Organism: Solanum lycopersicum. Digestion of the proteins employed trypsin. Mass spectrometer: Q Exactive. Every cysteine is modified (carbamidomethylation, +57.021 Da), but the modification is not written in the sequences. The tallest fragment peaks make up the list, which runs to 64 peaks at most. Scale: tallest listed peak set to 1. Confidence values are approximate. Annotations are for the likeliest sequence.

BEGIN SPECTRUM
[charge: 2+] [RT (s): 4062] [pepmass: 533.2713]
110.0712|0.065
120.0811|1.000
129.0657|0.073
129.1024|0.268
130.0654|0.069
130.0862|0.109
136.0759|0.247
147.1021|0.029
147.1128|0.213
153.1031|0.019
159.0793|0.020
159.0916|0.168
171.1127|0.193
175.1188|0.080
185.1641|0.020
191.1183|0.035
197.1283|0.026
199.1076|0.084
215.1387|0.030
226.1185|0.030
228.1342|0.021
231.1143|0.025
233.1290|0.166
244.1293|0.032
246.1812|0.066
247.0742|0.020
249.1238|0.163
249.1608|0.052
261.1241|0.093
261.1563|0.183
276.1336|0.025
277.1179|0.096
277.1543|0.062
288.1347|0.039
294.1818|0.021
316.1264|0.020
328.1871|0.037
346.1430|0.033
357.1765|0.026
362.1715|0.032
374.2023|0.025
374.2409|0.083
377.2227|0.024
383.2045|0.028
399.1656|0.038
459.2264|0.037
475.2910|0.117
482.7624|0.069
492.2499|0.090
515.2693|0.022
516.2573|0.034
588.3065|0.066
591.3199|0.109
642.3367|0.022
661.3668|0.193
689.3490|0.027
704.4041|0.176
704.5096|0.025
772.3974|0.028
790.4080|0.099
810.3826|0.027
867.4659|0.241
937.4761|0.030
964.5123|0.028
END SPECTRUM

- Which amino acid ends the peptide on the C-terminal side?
  It is lysine (K).

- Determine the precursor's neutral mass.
  M = (m/z − 1.00728) × 2 = 1064.528 Da.

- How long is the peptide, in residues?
  The peptide has 9 residues.

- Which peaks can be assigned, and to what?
  y_1 = 147.11; y_2 = 261.16; y_3 = 374.24; y_4 = 475.29; y_5 = 661.37; y_6 = 790.41; y_7 = 937.48; b_2 = 129.07; b_3 = 276.13; y_1-H2O = 129.10; y_1-NH3 = 130.09; y_2-NH3 = 244.13; y_6-H2O = 772.40; internal TL-H2O = 197.13; internal TL = 215.14; internal LN = 228.13; internal FE-CO = 249.12; internal FE = 277.12; internal WT = 288.13; internal EW = 316.13; F immonium = 120.08; W immonium = 159.09

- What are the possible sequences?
  GAFEWTLNK
How sure: secure, 99%

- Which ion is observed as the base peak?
  The peak at m/z 120.0811 belongs to F immonium, i.e. the immonium ion of phenylalanine.

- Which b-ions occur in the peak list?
  b2 and b3.

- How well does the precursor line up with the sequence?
  The calculated m/z comes out at 533.2718, for an error of -1.0 ppm.

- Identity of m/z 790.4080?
  For m/z 790.4080, the assignment is y_6: the last 6 residues (EWTLNK), charge 1+.